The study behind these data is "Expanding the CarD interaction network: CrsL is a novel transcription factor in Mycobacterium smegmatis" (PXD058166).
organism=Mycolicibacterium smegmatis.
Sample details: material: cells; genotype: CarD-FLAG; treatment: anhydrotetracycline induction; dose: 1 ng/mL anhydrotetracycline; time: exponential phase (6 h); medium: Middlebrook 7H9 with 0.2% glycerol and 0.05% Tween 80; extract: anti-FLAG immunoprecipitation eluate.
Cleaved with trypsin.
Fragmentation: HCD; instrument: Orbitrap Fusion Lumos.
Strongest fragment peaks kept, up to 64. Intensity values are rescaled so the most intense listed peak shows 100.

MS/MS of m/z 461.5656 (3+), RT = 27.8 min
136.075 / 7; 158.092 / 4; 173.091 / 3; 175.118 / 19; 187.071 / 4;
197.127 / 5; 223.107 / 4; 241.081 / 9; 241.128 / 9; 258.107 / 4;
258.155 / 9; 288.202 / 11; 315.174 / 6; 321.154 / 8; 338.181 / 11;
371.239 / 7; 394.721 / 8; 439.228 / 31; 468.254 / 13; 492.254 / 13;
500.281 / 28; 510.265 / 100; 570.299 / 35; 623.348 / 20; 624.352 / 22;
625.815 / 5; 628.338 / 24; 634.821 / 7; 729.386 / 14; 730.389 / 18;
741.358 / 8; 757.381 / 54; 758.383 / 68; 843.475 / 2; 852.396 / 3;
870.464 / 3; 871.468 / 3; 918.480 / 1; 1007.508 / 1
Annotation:
175.118 y1
288.202 y2
394.721 y6++
468.254 y7++
570.299 y9++
634.821 y10++
158.092 y1-NH3
918.480 y7-NH3
625.815 y10-H2O++
Rank 1: GGEGFFSRQEIR
Confidence in the match: 0.99
Calculated mass: 1381.6739 Da; Mass error: +0.8 ppm; Share of listed intensity explained: 17%; Residues whose order the peaks leave open: G4-F5, S7-E10
Apparently also in the isolation window: TRLEQEIATYR [z=3] - b2 258.155, y2 338.181, b3 371.239, y3 439.228, b4 500.281, y4 510.265, y5 623.348, b5 628.338, b6 757.381, b7 870.464